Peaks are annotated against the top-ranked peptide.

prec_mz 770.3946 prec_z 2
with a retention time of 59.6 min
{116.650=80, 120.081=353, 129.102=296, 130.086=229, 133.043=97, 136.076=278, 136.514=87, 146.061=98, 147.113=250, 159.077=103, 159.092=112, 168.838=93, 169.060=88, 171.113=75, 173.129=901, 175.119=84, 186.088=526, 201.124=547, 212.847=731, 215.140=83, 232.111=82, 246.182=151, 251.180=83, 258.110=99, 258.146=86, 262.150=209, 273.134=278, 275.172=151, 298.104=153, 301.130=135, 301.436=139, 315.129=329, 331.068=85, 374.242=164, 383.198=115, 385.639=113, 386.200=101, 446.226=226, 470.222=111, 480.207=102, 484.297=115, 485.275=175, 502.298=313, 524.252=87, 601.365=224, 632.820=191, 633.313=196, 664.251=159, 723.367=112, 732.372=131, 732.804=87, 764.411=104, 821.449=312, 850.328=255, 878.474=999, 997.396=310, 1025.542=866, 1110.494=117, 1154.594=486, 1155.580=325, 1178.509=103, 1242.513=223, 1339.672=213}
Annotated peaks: 147.11 [y1 +K], 246.18 [y2 +V], 374.24 [y3 +Q], 502.30 [y4 +Q], 601.37 [y5 +V], 821.45 [y7 +GY], 878.47 [y8 +G], 1025.54 [y9 +F], 1154.59 [y10 +E], 1339.67 [y12 +GQ], 201.12 [b2 +SL], 258.15 [b3 +G], 386.20 [b4 +Q], 129.10 [y1-18], 130.09 [y1-17], 485.28 [y4-17], 632.82 [y11-18(2+)], 633.31 [y11-17(2+)], 173.13 [a2], 171.11 [LG internal], 186.09 [GQ internal], 258.11 [QE internal], 315.13 [GQE internal], 120.08 [immonium F], 136.08 [immonium Y]
Proposed peptides:
* SLGQEFGGYVQQVK - confident
Molecular formula: C69H106N18O22
Theoretical neutral mass: 1538.7729 Da
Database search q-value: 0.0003
Source protein: Fumarate hydratase, mitochondrial (fh, Q7SX99)
Protein's organism: Danio rerio
Precursor neutral mass: 1538.775 Da
Order not fixed by the main ion series: S1-L2, G8-Y9

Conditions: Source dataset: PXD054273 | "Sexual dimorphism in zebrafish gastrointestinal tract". Material from Danio rerio was analysed. Experimental condition: material: gastrointestinal tract. Digestion of the proteins employed trypsin. The peptide ions were fragmented by HCD; the mass spectrometer was Q Exactive HF.